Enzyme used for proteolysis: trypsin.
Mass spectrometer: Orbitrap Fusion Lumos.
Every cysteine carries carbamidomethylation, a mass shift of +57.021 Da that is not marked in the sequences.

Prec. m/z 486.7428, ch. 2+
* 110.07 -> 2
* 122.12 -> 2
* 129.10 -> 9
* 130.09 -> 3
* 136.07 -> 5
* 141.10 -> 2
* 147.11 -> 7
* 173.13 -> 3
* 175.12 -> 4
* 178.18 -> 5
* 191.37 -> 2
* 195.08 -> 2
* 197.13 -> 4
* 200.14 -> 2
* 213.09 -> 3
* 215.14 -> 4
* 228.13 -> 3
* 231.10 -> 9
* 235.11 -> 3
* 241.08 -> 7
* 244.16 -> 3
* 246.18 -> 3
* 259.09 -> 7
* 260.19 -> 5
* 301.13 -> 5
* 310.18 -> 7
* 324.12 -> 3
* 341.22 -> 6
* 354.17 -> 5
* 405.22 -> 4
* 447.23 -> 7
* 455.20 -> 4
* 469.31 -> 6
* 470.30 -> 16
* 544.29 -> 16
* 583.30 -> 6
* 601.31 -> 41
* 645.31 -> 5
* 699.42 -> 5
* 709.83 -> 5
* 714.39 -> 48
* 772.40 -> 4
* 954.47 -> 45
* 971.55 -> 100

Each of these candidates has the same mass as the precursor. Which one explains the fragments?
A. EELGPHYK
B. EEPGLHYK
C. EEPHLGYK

Chosen: A (EELGPHYK). For the b and y ions, the match counts are 7 for A, 5 for B and 4 for C.

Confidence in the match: 99%
Annotated peaks:
| m/z | ion |
|---|---|
| 714.39 | y6 |
| 601.31 | y5 |
| 544.29 | y4 |
| 231.10 | a2 |
| 129.10 | y1-H2O |
| 259.09 | b2 |
| 241.08 | b2-H2O |
| 310.18 | y2 |
| 447.23 | y3 |
| 147.11 | y1 |
| 645.31 | b6-H2O |
| 354.17 | b3-H2O |
| 136.07 | imm. Y |
| 455.20 | int. GPHY |
| 130.09 | y1-NH3 |
| 110.07 | imm. H |